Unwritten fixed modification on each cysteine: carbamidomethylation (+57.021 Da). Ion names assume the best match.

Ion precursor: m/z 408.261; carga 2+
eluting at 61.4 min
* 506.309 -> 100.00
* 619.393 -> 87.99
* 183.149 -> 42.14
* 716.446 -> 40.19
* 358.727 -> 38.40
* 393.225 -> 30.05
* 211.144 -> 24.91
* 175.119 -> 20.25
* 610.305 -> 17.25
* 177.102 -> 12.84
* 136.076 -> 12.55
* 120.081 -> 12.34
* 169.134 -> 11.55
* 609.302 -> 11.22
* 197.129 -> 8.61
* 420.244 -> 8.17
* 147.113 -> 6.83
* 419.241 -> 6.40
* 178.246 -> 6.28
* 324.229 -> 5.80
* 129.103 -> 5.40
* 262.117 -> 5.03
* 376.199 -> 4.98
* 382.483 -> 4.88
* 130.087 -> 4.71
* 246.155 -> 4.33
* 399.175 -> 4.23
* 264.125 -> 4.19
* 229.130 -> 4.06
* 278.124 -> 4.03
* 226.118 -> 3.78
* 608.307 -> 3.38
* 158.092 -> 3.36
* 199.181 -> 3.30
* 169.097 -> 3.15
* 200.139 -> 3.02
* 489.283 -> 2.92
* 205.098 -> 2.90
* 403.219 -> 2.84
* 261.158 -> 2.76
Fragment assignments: immonium F 120.08, y1-NH3 158.09, a2 169.13, y1 175.12, int(PL-CO) 183.15, b2 197.13, int(PL) 211.14, y2-NH3 229.13, y2 246.16, int(LF) 261.16, int(PLL) 324.23, y6++ 358.73, y3-NH3 376.20, y3 393.23, y4-NH3 489.28, y4 506.31, y5 619.39, y6 716.45
Putative IDs:
1) VPLLFAR - 0.99
Modified residues: none
Chemical formula: C40H66N10O8
Explained intensity: 77%
Precursor neutral mass: 814.507 Da

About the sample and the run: The sample material stems from Moorella thermoacetica ATCC 39073. Conditions of this sample: strain: ATCC 39073. Digestion of the proteins employed trypsin. Spectra from Orbitrap Fusion Lumos, fragmentation method HCD.